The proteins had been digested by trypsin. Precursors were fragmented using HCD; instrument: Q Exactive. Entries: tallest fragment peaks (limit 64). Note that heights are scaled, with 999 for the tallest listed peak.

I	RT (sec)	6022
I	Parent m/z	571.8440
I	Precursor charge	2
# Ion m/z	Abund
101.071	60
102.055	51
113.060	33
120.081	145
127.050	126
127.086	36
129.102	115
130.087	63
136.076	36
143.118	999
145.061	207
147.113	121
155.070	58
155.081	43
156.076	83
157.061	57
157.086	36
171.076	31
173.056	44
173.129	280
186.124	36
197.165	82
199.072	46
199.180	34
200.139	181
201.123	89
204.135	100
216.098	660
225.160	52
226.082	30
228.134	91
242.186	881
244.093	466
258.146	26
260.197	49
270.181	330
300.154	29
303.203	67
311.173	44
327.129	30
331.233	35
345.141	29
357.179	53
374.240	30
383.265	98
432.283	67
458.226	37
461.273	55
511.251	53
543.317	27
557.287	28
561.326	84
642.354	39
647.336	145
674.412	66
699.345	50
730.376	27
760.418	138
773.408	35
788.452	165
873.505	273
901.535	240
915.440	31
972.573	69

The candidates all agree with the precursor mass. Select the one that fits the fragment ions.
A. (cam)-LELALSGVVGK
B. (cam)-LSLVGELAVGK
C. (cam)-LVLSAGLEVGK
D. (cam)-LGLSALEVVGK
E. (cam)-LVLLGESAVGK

Answer: E, (cam)-LVLLGESAVGK.

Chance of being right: 0.85
Identified fragments:
m/z 102.06: imm E
m/z 129.10: y1-H2O
m/z 130.09: y1-NH3
m/z 143.12: a1
m/z 147.11: y1
m/z 186.12: y2-H2O
m/z 204.14: y2
m/z 228.13: int(AVG)
m/z 242.19: a2
m/z 258.15: int(SAV)
m/z 270.18: b2
m/z 300.15: int(LGE)
m/z 303.20: y3
m/z 345.14: int(GESA)
m/z 374.24: y4
m/z 383.27: b3
m/z 461.27: y5
m/z 647.34: y7
m/z 760.42: y8
m/z 873.51: y9
m/z 972.57: y10